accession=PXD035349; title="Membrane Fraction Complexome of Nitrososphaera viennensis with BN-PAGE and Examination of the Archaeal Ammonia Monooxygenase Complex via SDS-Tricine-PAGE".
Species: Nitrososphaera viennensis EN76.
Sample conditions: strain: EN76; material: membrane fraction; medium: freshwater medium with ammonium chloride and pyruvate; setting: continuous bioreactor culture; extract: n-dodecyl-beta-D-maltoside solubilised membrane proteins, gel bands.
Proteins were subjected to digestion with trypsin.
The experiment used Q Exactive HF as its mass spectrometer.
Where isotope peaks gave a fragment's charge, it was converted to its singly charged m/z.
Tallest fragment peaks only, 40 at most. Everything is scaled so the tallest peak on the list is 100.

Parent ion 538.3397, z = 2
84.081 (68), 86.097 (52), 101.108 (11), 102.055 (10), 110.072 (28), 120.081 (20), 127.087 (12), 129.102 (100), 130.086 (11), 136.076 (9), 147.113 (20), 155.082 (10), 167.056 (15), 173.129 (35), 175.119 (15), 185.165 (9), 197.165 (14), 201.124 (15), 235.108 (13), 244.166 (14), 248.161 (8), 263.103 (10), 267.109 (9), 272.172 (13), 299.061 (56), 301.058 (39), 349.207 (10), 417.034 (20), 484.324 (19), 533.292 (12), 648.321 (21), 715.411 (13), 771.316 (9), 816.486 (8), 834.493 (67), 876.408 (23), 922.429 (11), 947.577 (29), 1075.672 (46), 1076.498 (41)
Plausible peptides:
1. KIGTITLTTK (0.99)
Mods: none | Chemical formula: C48H90N12O15 | Precursor mass error: -0.0 ppm | Explained intensity: 46% | Bond coverage: 5 of 9 | Taxon: Nitrososphaera viennensis | Precursor neutral mass: 1074.665 Da
Peak assignments:
129.10	y1-H2O
84.08	immonium K-NH3
834.49	y8
86.10	immonium L/I
1075.67	precursor
947.58	y9
147.11	y1
130.09	y1-NH3
101.11	a1
349.21	y3
816.49	y8-H2O
248.16	y2